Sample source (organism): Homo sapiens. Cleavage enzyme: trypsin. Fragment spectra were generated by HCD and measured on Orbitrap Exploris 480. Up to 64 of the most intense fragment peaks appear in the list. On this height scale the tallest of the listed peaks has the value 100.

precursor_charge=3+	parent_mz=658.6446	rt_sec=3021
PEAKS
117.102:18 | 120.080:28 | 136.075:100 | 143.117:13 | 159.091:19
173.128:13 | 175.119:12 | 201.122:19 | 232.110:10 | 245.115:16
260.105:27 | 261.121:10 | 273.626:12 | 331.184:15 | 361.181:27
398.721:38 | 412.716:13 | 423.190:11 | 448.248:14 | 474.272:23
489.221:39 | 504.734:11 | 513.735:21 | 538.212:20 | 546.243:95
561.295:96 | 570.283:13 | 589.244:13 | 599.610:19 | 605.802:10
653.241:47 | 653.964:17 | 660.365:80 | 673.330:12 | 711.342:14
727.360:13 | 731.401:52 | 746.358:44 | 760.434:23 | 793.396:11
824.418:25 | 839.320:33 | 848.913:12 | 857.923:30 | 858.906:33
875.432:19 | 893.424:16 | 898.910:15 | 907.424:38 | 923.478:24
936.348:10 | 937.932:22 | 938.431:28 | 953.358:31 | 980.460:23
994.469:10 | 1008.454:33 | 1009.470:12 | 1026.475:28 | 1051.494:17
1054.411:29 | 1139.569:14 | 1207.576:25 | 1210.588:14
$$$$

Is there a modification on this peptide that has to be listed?
Modified: yes (carbamidomethylation on C2 and carbamidomethylation on C17).

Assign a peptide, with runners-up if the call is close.
* VC(cam)EGLAHGVASFSLGPC(cam)GR: near certain, 99%

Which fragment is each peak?
120.08 = F immonium | 175.12 = y(1) | 232.11 = a(2) | 245.12 = y(4) 2+ | 260.11 = b(2) | 273.63 = y(5) 2+ | 489.22 = y(4) | 546.24 = y(5) | 746.36 = y(7) | 793.40 = y(16) 2+ | 848.91 = y(17)-H2O 2+ | 857.92 = y(17) 2+ | 893.42 = y(8) | 937.93 = y(18) 2+ | 938.43 = y(18) 2+ isotope | 980.46 = y(9) | 994.47 = b(10) | 1051.49 = y(10) | 1207.58 = y(12)

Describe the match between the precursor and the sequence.
Error in ppm: -6.5 (calculated m/z 658.6489).

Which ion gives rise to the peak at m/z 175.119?
The annotation at m/z 175.119 is y(1), which stands for the last residue (R), charge 1+.

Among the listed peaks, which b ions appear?
b2 and b10.

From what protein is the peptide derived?
Azurocidin (AZU1, P20160), residues 206 to 224.